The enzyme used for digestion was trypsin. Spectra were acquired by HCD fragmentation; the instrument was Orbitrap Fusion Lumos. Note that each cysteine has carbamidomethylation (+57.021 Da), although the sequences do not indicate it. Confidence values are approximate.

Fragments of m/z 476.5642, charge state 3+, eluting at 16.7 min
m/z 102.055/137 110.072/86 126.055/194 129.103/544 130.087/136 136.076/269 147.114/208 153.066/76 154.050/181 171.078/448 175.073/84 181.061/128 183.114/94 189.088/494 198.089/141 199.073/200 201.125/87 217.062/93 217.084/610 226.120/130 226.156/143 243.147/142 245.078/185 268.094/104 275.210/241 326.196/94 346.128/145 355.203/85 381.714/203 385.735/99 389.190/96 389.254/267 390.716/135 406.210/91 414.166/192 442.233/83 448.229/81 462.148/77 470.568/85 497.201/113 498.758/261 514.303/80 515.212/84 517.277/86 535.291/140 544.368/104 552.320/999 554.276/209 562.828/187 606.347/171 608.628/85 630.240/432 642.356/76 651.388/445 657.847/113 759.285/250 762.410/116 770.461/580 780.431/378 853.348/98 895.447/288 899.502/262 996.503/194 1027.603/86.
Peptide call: QSSETDEVYNKK
Estimated confidence: confident
Competing matches: none found
Chemical formula: C59H94N16O25 | Error: +9.2 ppm | Matched intensity: 67% | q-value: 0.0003 | Observed mass: 1426.671 Da
Annotation:
- Imm-E, 102.055
- y1-H2O, 129.103
- y1-NH3, 130.087
- Imm-Y, 136.076
- y1, 147.114
- SS internal, 175.073
- SE-CO internal, 189.088
- b2-H2O, 198.089
- b2-NH3, 199.073
- SE internal, 217.084
- NK internal, 243.147
- DE internal, 245.078
- y2, 275.210
- y5^2, 326.196
- ETD internal, 346.128
- y6-H2O^2, 381.714
- y3, 389.254
- y6^2, 390.716
- YNK internal, 406.210
- b4-H2O, 414.166
- y7^2, 448.229
- precursor-H2O^3, 470.568
- y8^2, 498.758
- b5-H2O, 515.212
- y4-NH3, 535.291
- y4, 552.320
- y9-H2O^2, 554.276
- b6-H2O, 630.240
- y5, 651.388
- b7-H2O, 759.285
- y6-H2O, 762.410
- y6, 780.431
- y7, 895.447
- y8, 996.503